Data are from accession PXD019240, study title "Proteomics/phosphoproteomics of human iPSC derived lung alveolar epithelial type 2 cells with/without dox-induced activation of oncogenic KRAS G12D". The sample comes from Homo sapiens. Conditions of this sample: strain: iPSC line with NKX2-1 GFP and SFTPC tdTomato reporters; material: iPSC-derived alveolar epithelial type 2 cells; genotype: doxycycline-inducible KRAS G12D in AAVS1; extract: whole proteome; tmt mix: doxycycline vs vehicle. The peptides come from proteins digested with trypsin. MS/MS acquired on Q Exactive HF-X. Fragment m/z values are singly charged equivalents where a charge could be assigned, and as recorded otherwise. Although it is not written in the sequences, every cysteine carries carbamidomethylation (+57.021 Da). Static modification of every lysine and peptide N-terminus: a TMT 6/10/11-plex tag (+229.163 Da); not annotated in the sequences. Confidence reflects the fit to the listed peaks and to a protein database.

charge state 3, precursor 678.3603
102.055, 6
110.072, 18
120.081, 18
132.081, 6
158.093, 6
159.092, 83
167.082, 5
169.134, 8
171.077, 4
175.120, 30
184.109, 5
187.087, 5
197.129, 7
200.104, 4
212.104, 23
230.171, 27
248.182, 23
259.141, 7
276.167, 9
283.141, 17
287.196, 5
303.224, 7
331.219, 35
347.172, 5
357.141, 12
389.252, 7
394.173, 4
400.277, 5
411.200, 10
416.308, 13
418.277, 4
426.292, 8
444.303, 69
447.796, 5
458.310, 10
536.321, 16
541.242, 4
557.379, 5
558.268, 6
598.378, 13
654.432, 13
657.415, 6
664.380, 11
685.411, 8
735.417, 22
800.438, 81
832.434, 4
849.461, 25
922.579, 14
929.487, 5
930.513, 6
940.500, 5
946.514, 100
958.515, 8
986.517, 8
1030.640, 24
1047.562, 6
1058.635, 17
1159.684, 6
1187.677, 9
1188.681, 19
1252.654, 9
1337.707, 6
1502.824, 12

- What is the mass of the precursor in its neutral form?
  That works out to 2032.059 Da: (m/z − 1.00728) × 3.

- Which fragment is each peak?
  175.120 y1 +R
276.167 y2 +T
389.252 y3 +I
536.321 y4 +F
664.380 y5 +Q
735.417 y6 +A
849.461 y7 +N
946.514 y8 +P
1047.562 y9 +T
331.219 b1 +T
444.303 b2 +L
598.378 b4 +PG
685.411 b5 +S
800.438 b6 +D
986.517 b7 +W
158.093 y1-17
259.141 y2-17
832.434 y7-17
929.487 y8-17
426.292 b2-18
303.224 a1
416.308 a2
657.415 a5
184.109 internal PN-28
200.104 internal AQ
212.104 internal PN
283.141 internal PNA
347.172 internal AQF
357.141 internal PGSD
411.200 internal PNAQ
558.268 internal PNAQF
120.081 F immonium
159.092 W immonium
230.171 whole tag

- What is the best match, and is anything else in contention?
  TLPGSDWTPNAQFITR (secure)

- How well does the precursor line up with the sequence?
  A theoretical m/z of 678.3600 puts the error at +0.5 ppm.

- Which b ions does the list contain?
  b1, b2, b4, b5, b6 and b7.

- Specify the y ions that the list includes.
  y1, y2, y3, y4, y5, y6, y7, y8 and y9.

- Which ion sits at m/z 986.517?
  The signal at m/z 986.517 is annotated b7: the first 7 residues (TLPGSDW), charge 1+.